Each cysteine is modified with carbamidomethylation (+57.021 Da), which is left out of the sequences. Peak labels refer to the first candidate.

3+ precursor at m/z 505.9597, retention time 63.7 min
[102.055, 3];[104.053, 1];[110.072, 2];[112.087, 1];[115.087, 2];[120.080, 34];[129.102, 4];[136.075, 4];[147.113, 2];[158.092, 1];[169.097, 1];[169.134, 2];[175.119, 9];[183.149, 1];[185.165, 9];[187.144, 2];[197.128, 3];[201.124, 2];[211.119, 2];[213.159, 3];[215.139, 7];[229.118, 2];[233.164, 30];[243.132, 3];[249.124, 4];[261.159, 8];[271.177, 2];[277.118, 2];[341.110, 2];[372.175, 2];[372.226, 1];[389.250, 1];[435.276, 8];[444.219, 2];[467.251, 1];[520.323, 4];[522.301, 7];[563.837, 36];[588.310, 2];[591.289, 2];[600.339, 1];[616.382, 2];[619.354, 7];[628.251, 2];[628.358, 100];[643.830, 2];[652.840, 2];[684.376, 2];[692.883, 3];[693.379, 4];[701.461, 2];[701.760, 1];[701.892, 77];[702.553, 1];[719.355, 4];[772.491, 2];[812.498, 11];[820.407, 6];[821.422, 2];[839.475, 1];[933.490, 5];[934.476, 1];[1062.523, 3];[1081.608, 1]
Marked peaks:
175.119 y1 +R
389.250 y3 +TL
616.382 y5 +NI
812.498 y7 +PV
520.323 y9 2+ +AR
563.837 y10 2+ +S
628.358 y11 2+ +E
701.892 y12 2+ +F
261.159 b2 +IF
158.092 y1-NH3
271.177 y2-NH3
372.226 y3-NH3
619.354 y11-H2O 2+
692.883 y12-H2O 2+
693.379 y12-NH3 2+
233.164 a2
169.134 internal PV-CO
187.144 internal IT-CO
197.128 internal PV
215.139 internal IT
249.124 internal FE-CO
277.118 internal FE
444.219 internal ESAR
102.055 immonium E
112.087 immonium R-NH3
120.080 immonium F
Proposed peptide: IFESARPVNITLR [99%]
Chemical formula: C68H114N20O19
Mass error: +0.2 ppm
Bonds covered: 8 of 12
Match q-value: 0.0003
Residues whose order the peaks leave open: A5-R6, P7-V8, N9-I10, T11-L12
Likely also present: IVELELTADEKEK (3+), giving y1 147.113, b2 213.159, y6 719.355, y7 820.407, y8 933.490, y9 1062.523

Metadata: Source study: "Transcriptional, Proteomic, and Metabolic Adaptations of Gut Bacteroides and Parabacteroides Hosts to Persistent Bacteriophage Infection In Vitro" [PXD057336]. Protease used: trypsin. The instrument was Orbitrap Exploris 480, and the fragmentation method was HCD.